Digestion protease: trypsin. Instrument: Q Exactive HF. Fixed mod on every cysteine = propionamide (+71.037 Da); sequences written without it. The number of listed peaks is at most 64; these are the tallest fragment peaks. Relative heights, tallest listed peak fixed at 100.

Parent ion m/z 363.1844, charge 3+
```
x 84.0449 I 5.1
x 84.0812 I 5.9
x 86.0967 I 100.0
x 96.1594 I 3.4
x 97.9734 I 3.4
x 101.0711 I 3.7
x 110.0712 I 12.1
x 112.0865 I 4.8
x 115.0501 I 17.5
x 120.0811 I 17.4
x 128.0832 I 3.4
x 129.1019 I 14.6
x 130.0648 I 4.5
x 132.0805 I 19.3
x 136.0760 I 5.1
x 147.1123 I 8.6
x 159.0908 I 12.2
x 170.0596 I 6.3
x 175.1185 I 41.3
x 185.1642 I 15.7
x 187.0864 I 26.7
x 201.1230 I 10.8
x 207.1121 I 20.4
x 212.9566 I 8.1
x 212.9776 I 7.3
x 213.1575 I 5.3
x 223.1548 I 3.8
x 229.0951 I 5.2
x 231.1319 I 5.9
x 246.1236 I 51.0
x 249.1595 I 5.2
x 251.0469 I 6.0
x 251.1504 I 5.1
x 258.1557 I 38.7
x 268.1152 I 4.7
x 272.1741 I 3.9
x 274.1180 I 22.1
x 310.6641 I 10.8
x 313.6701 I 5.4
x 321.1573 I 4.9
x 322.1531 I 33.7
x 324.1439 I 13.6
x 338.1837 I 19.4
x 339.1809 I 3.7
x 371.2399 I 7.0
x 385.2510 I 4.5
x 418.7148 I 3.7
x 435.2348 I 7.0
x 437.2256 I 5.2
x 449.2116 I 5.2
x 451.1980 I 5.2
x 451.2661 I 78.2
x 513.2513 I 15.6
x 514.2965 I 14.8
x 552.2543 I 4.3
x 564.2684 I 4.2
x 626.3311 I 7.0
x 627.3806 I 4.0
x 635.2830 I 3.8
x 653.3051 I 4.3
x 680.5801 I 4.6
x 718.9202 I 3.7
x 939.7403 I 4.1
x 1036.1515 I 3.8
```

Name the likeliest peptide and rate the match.
WHIDTIM[Oxidation]R
Reliability: very high

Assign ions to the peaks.
175.12 -> y1; 322.15 -> y2; 435.23 -> y3; 324.14 -> b2; 437.23 -> b3; 552.25 -> b4; 653.31 -> b5; 258.16 -> y2-CH4SO; 371.24 -> y3-CH4SO; 86.10 -> immonium L/I; 110.07 -> immonium H; 112.09 -> immonium R-NH3; 159.09 -> immonium W